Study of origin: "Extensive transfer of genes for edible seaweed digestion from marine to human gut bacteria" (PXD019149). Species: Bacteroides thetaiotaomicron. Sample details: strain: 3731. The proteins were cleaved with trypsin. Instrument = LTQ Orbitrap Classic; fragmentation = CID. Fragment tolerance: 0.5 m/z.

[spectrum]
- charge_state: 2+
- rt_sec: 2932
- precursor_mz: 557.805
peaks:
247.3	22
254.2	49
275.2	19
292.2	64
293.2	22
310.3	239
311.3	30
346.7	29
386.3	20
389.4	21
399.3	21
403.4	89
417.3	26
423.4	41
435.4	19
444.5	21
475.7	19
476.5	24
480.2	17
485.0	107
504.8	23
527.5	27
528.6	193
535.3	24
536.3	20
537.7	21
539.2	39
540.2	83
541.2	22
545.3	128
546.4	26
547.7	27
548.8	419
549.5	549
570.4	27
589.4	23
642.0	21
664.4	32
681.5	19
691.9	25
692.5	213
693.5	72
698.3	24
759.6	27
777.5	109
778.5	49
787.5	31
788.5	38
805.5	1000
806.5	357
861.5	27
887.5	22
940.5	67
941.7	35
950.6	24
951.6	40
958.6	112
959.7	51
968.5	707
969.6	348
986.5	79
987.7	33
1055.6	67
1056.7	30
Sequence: RPYQFLYK
Probability: 0.99
Theoretical neutral mass: 1113.5971 Da
Intensity explained: 71%
Bond coverage: 7 of 7
Protein: Elongation factor P (efp, Q8A1F7)
Taxon: Bacteroides thetaiotaomicron
Observed mass: 1113.595 Da
Stretches of unproven order: none
Peak identities:
ion	m/z
b2	254.2
y2-H2O	292.2
y2	310.3
a3	389.4
b3-H2O	399.3
b6^2	403.4
b3	417.3
y3	423.4
b7^2	485.0
b4	545.3
b4 isotope	546.4
precursor-H2O^2	548.8
y4	570.4
a5	664.4
b5	692.5
b5 isotope	693.5
a6	777.5
b6-H2O	787.5
b6-NH3	788.5
b6	805.5
b6 isotope	806.5
y6	861.5
b7-H2O	950.6
b7-NH3	951.6
y7	958.6
y7 isotope	959.7
b7	968.5
b7 isotope	969.6